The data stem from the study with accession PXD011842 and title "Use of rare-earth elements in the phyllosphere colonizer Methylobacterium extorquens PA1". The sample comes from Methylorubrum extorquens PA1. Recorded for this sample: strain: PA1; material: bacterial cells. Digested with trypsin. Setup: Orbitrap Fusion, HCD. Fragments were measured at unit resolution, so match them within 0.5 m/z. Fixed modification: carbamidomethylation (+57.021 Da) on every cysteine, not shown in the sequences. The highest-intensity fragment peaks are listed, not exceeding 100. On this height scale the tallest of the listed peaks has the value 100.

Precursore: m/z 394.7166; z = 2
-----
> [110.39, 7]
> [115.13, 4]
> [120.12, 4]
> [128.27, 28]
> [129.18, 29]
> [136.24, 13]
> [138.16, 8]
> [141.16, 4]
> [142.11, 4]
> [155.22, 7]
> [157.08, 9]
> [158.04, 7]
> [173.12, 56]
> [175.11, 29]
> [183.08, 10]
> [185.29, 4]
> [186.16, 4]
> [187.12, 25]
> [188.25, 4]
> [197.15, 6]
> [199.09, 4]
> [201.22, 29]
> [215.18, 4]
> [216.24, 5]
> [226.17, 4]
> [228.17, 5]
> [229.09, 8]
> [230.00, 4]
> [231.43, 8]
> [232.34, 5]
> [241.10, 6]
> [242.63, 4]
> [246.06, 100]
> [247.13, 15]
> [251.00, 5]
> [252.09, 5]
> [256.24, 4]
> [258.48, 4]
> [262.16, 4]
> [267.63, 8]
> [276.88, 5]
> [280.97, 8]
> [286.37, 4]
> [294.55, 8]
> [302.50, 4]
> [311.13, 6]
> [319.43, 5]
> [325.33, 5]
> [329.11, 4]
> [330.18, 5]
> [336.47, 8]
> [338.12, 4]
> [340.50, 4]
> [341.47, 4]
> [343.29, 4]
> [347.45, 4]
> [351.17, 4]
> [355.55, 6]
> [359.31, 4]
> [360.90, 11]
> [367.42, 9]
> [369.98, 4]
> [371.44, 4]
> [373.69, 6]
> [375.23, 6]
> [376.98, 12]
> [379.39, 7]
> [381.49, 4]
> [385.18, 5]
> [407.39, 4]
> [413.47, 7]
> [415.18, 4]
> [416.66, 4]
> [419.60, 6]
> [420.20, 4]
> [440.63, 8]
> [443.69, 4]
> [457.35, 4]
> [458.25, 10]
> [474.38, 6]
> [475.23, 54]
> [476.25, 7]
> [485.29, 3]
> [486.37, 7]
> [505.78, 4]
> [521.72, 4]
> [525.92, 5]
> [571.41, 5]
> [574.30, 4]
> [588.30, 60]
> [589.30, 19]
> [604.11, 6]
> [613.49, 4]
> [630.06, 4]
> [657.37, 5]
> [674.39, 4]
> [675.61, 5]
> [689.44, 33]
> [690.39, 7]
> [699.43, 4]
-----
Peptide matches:
  VTINDAR: very high
Modified residues: none
Molecular formula: C32H57N11O12
Precursor error: -0.2 ppm
Matched intensity: 45%
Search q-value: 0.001
Source protein: 5,6,7,8-tetrahydromethanopterin hydro-lyase (Mchl_2169, B7KXE2)
Species: Methylorubrum extorquens
Stretches of unproven order: N4-D5
Annotated peaks: 157.08 [y1-H2O], 173.12 [a2], 175.11 [y1], 183.08 [b2-H2O], 201.22 [b2], 229.09 [y2-NH3 or y4-H2O++], 246.06 [y2], 458.25 [y4-NH3], 475.23 [y4], 476.25 [y4 13C], 588.30 [y5], 589.30 [y5 13C], 689.44 [y6], 690.39 [y6 13C]